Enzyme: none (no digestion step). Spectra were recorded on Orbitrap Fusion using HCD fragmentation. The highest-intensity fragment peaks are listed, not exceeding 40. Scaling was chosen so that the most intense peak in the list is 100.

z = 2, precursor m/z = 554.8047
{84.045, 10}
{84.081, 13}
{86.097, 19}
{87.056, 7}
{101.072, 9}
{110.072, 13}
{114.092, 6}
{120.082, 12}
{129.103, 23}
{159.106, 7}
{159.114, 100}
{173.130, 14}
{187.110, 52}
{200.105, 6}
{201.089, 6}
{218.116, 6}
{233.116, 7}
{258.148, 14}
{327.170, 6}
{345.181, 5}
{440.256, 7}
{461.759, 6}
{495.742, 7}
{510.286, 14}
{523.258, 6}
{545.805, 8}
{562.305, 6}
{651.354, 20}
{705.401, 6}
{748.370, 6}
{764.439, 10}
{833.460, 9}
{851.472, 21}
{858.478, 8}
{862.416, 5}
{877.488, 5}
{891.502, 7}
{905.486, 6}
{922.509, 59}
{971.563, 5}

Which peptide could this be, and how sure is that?
1. SVASIKTGFQA, 0.99

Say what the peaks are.
a2 (159.114), y9 (922.509), b2 (187.110), y8 (851.472), y6 (651.354), imm. L/I (86.097), b10²⁺ (510.286), b3 (258.148), imm. K-NH3 (84.081), imm. F (120.082), y7 (764.439), imm. Q-NH3 (84.045), y8-H2O (833.460), imm. Q (101.072), prec-H2O²⁺ (545.805), b9 (891.502), b5-H2O (440.256), y9²⁺ (461.759), y2 (218.116), y2-NH3 (201.089), y9-NH3 (905.486), y2-H2O (200.105), b4-H2O (327.170), y5 (523.258), b4 (345.181)

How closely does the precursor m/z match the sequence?
The m/z should be 554.8035 in theory, so the error is +2.2 ppm.

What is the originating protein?
Eukaryotic translation initiation factor 2 subunit 2 (EIF2S2, P20042), residues 310 to 320.

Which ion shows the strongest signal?
mz=159.114; ion=a2; description=the first 2 residues (SV), charge 1+, minus CO